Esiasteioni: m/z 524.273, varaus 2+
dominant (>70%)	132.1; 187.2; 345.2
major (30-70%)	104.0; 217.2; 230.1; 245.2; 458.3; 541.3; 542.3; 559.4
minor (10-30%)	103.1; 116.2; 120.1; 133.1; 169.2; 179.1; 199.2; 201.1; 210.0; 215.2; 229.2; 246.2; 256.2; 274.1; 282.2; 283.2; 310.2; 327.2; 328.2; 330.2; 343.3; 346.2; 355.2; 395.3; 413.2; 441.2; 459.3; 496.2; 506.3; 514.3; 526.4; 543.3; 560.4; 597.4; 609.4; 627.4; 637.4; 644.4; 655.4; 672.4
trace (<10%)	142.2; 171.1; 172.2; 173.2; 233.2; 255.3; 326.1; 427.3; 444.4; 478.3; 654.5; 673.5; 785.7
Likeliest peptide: TLDNDIMLI
P(correct): 0.99
Other possibilities: n/a
Modifications: none
Monoisotopic mass: 1046.5318 Da
Bond coverage: 6 of 8
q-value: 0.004
Observed mass: 1046.531 Da
Residues the ladder does not order: T1-L2, N4-D5
Peaks accounted for:
104.0	imm M
132.1	y(1)
187.2	a(2)
215.2	b(2)
245.2	y(2)
330.2	b(3)
541.3	b(5)-H2O
559.4	b(5)
560.4	b(5) isotope
672.4	b(6)
673.5	b(6) isotope

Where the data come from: Digested with trypsin. Peptide fragmentation: HCD. Fragment tolerance: 0.5 m/z.